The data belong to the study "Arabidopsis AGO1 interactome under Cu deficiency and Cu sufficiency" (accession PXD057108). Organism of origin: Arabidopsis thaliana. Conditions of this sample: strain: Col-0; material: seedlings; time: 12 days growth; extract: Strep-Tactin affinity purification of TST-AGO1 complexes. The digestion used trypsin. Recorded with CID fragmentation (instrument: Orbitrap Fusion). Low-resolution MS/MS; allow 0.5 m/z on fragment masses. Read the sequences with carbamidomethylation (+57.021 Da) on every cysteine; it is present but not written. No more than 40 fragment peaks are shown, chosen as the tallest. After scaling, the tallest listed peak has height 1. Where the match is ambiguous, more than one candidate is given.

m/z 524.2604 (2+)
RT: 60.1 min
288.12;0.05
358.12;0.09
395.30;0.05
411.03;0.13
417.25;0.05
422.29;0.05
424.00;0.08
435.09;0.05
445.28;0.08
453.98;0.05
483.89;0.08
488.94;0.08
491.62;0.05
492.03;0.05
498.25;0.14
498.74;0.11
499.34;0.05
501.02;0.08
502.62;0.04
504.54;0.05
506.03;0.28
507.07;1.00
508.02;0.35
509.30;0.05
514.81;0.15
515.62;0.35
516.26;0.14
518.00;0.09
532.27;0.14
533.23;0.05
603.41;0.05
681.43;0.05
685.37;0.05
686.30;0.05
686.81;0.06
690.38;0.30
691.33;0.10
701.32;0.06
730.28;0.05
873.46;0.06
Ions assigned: {"288.12": "y(2) +LR", "417.25": "y(3) +E", "532.27": "y(4) +D", "603.41": "y(5) +A", "690.38": "y(6) +S", "395.30": "y(7)++ +V", "358.12": "b(3) +[Gln->pyro-Glu]-QFV", "445.28": "b(4) +S", "516.26": "b(5) +A", "873.46": "b(8) +DEL", "498.25": "b(5)-H2O", "515.62": "precursor-H2O++", "533.23": "y(4) isotope", "691.33": "y(6) isotope"}
Leading candidate: [Gln->pyro-Glu]-QFVSADELR (99%)
PTMs: cyclisation to pyroglutamate on the N-terminus
Elemental formula: C46H70N12O16
Mass error: +2.8 ppm
Matched intensity: 34%
Cleavages seen: 7 of 8
Observed mass: 1046.506 Da
Order not shown by the fragments: Q1-F2